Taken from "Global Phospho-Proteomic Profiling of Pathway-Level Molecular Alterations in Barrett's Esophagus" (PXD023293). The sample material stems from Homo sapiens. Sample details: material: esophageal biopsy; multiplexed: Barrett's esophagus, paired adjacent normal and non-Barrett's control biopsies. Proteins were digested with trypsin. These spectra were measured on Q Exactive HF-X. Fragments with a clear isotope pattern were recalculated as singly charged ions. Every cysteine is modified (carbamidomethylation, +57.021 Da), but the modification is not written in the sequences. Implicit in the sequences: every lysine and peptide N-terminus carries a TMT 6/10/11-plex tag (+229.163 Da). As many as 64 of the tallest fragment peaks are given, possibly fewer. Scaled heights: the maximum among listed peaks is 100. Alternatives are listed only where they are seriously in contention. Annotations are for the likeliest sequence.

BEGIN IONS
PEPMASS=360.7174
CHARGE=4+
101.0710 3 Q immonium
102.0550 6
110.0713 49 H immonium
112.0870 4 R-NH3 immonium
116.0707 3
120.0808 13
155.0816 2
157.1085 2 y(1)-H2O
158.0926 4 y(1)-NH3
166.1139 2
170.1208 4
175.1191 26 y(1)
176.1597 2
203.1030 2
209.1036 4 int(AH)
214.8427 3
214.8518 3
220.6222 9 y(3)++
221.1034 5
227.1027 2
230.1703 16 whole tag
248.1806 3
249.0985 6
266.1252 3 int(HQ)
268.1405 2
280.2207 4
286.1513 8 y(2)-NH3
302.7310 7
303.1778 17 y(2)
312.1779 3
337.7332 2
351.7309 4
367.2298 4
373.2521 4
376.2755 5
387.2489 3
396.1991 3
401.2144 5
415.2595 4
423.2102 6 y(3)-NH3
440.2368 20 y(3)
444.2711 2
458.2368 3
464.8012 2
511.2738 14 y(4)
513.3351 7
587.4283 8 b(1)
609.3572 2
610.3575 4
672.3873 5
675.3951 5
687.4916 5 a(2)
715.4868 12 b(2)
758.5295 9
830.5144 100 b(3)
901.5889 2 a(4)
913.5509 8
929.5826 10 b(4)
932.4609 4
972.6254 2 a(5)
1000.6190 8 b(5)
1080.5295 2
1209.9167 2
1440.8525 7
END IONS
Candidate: KQDVAHQR - 99%
Calculated mass: 1438.8410 Da | Share of listed intensity explained: 67% | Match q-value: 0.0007 | Residues the ladder does not order: none